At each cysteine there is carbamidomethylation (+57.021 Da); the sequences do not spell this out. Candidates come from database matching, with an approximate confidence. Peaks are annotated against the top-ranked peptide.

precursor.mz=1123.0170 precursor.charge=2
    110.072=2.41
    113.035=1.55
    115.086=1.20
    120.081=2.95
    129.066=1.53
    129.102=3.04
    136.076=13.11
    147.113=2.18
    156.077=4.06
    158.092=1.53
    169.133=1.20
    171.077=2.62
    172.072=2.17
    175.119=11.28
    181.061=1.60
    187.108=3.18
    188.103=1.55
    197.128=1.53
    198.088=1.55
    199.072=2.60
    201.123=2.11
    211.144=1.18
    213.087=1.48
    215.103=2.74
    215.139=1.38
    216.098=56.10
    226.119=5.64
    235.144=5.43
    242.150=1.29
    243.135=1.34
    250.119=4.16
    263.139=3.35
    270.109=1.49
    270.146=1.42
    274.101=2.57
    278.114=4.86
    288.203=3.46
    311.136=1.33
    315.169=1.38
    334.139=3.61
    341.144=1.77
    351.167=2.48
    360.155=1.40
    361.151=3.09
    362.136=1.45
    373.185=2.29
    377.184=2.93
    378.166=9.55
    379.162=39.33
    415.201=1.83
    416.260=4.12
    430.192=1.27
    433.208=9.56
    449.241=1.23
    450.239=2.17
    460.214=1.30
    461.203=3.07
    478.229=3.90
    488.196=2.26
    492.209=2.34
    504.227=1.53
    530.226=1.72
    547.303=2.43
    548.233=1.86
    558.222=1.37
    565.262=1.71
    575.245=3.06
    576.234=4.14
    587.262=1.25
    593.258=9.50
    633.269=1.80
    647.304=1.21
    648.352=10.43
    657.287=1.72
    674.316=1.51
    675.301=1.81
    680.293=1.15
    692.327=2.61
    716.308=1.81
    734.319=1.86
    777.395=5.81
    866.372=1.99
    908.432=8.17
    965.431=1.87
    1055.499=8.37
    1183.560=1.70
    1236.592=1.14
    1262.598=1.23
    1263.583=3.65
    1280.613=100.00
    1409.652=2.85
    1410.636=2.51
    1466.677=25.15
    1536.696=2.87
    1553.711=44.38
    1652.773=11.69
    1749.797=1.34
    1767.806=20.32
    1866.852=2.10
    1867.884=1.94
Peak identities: 175.12 is y1+, 288.20 is y2+, 416.26 is y3+, 547.30 is y4+, 648.35 is y5+, 777.40 is y6+, 908.43 is y7+, 1055.50 is y8+, 1183.56 is y9+, 1280.61 is y10+, 1409.65 is y11+, 1466.68 is y12+, 1553.71 is y13+, 1652.77 is y14+, 1767.81 is y15+, 216.10 is b2+, 379.16 is b3+, 478.23 is b4+, 593.26 is b5+, 692.33 is b6+, 158.09 is y1-NH3+, 1262.60 is y10-H2O+, 1263.58 is y10-NH3+, 1536.70 is y13-NH3+, 1749.80 is y15-H2O+, 198.09 is b2-H2O+, 199.07 is b2-NH3+, 361.15 is b3-H2O+, 362.14 is b3-NH3+, 460.21 is b4-H2O+, 461.20 is b4-NH3+, 575.25 is b5-H2O+, 576.23 is b5-NH3+, 674.32 is b6-H2O+, 675.30 is b6-NH3+, 188.10 is a2+, 351.17 is a3+, 565.26 is a5+, 187.11 is int(VS), 215.10 is int(VD), 226.12 is int(PQ), 235.14 is int(YV-CO), 242.15 is int(QI), 250.12 is int(NY-CO), 263.14 is int(YV), 274.10 is int(SGE), 278.11 is int(NY), 373.19 is int(PQF), 377.18 is int(NYV), 378.17 is int(YVD), 492.21 is int(NYVD), 504.23 is int(PQFM), 633.27 is int(PQFME), 734.32 is int(PQFMET), 120.08 is imm. F, 136.08 is imm. Y
Proposed sequence: TNYVDVSGEPQFMETMQIR
Estimated probability: 99%
Lower-ranked matches: n/a
Modifications: none; Monoisotopic mass: 2244.0191 Da; Neutral mass: 2244.019 Da; Order taken from the database: T1-N2

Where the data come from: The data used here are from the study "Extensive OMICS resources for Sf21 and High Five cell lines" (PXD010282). Species in the dataset: Spodoptera frugiperda and Trichoplusia ni. The sample: strain: Sf21; material: cells; extract: tryptic peptides, high pH reversed-phase prefractionated; method: MaxQuant Andromeda peak list, HCD FTMS. Peptides were generated by digestion with trypsin. Where isotope peaks gave a fragment's charge, it was converted to its singly charged m/z.